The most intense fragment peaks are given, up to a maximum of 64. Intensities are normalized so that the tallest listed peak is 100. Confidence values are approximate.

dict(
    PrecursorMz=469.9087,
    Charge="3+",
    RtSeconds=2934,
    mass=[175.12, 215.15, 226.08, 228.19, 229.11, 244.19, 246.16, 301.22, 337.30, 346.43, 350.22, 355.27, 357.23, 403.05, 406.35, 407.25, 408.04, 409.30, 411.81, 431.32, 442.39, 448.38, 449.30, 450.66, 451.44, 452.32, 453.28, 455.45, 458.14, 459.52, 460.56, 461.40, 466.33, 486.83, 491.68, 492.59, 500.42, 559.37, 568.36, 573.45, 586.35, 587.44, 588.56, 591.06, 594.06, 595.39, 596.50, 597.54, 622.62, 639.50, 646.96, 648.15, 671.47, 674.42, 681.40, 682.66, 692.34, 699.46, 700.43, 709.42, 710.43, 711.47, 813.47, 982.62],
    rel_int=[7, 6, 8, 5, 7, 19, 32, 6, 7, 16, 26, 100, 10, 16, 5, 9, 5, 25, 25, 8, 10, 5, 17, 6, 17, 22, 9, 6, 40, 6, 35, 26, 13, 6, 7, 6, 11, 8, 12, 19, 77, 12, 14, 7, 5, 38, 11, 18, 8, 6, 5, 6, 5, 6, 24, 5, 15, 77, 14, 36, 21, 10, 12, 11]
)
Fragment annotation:
175.12	y1
215.15	b2
228.19	y2-18
229.11	y2-17
246.16	y2
350.22	b6(2+)
355.27	y6(2+)
407.25	b7(2+)
409.30	y3
411.81	y7(2+)
448.38	y4-18
449.30	y4-17
466.33	y4
500.42	b9(2+)
568.36	b5-18
586.35	b5
587.44	b5 M+1
595.39	y5
596.50	y5 M+1
597.54	y10(2+)
648.15	y11(2+)
681.40	b6-18
692.34	y6-17
699.46	b6
700.43	b6 M+1
709.42	y6
710.43	y6 M+1
813.47	b7
Candidate: LTEELINEGYAR
Posterior probability: 0.99
Next best: none close
Modifications: none
Share of listed intensity explained: 62%
Bonds covered: 9 of 11
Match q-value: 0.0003
From protein: Isoleucine--tRNA ligase (ileS, Q182V2)
Precursor neutral mass: 1406.704 Da

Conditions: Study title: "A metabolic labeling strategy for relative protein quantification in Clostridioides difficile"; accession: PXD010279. Material from Clostridioides difficile 630 was analysed. Cytosolic protein from sonicated cells, 14N sample mixed 1:1 with 15N heavy standard, SDS-PAGE with 10 gel slices, in-gel trypsin digestion, iRT peptides; nanoLC C18 80 min gradient, LTQ Orbitrap Velos Pro, top-20 DDA. The sample: strain: 630Δerm; material: cells; extract: cytosolic protein fraction; medium: brain heart infusion (BHI) complex medium; time: late exponential phase; internal standard: 15N-labelled cells grown on 15N-CDCM. Proteins were subjected to digestion with trypsin. Mass spectrometer: LTQ Orbitrap Velos. Fragmentation method: CID. Fragment m/z values are accurate only to about 0.5.